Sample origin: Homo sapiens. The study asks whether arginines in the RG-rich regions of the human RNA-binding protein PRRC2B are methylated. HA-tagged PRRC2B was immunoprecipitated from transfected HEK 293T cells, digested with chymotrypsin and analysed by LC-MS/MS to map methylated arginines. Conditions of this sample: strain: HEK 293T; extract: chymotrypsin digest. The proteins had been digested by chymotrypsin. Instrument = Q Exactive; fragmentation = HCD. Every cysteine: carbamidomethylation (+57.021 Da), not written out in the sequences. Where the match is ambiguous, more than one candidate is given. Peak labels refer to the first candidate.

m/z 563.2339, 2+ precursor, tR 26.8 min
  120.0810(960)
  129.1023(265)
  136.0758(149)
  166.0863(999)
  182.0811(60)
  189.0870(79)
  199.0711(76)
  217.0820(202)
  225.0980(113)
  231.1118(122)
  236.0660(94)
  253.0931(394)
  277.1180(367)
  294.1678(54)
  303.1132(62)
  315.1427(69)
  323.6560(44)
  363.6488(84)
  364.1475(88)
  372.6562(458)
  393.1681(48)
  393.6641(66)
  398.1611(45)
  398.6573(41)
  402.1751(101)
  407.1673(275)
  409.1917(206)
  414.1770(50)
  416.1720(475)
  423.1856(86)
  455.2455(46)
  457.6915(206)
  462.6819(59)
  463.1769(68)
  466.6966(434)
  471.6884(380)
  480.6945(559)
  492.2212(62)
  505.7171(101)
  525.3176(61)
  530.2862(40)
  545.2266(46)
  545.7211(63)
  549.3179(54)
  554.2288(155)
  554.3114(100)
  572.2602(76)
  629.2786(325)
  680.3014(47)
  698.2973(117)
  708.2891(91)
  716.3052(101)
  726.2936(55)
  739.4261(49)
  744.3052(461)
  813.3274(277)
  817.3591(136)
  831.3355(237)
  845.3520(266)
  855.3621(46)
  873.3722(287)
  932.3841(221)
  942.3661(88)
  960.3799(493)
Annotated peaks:
| m/z | ion |
|---|---|
| 166.0863 | y1 |
| 873.3722 | y7 |
| 505.7171 | y8^2+ |
| 253.0931 | b2 |
| 409.1917 | b3 |
| 572.2602 | b4 |
| 629.2786 | b5 |
| 315.1427 | b5^2+ |
| 744.3052 | b6 |
| 372.6562 | b6^2+ |
| 831.3355 | b7 |
| 416.1720 | b7^2+ |
| 960.3799 | b8 |
| 480.6945 | b8^2+ |
| 277.1180 | y2-H2O |
| 364.1475 | y3-H2O |
| 855.3621 | y7-H2O |
| 726.2936 | b6-H2O |
| 363.6488 | b6-H2O^2+ |
| 813.3274 | b7-H2O |
| 407.1673 | b7-H2O^2+ |
| 942.3661 | b8-H2O |
| 471.6884 | b8-H2O^2+ |
| 225.0980 | a2 |
| 716.3052 | a6 |
| 932.3841 | a8 |
| 554.2288 | p-H2O^2+ |
| 189.0870 | int(SE-CO) |
| 199.0711 | int(SE-H2O) |
| 217.0820 | int(SE) |
| 294.1678 | int(HR) |
| 492.2212 | int(RYGD) |
| 120.0810 | immonium F |
| 136.0758 | immonium Y |
Candidate: DHRYGDSEF (prob. 99%)
Modified residues: none | Precursor mass error: +0.8 ppm | Cleavages seen: 8 of 8 | Organism: Homo sapiens